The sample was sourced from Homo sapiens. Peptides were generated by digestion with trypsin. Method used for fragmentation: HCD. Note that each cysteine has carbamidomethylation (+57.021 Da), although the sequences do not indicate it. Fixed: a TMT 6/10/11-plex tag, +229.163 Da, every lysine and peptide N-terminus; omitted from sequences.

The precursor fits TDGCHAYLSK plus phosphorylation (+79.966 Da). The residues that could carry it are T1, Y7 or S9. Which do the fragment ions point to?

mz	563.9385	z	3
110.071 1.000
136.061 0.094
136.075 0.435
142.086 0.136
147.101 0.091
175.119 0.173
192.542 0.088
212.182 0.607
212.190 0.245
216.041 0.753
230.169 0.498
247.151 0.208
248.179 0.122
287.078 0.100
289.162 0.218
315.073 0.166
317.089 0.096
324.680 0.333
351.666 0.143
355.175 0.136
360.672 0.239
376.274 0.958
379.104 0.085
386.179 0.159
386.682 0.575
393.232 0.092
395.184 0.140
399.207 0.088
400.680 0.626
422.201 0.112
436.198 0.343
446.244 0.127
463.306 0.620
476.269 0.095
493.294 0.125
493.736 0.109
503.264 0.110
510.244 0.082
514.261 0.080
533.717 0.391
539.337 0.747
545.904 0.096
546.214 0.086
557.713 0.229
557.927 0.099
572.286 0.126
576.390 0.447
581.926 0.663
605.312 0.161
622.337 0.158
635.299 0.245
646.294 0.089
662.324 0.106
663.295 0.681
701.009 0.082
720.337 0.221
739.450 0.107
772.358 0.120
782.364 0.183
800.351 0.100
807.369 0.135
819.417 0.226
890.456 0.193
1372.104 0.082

y2+ at 463.306, b7++ at 557.713 and y3+ at 576.390 can be matched with the modification on Y7, but not with it on S9. The signal assigned to b5++ at 400.680, b6++ at 436.198 and b4+ at 663.295 is compatible with Y7 and not with T1. Answer: Y7 (TDGCHAY(+79.97)LSK).

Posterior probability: 99%
What each peak is:
110.071	imm H
376.274	y1+
216.041	imm Y(ph)
663.295	b4+
400.680	b5++
463.306	y2+
230.169	intact tag
576.390	y3+
136.075	imm Y
436.198	b6++
635.299	a4+
557.713	b7++
819.417	y4+
890.456	y5+
446.244	b2+
772.358	a5+
503.264	b3+
800.351	b5+
514.261	y6++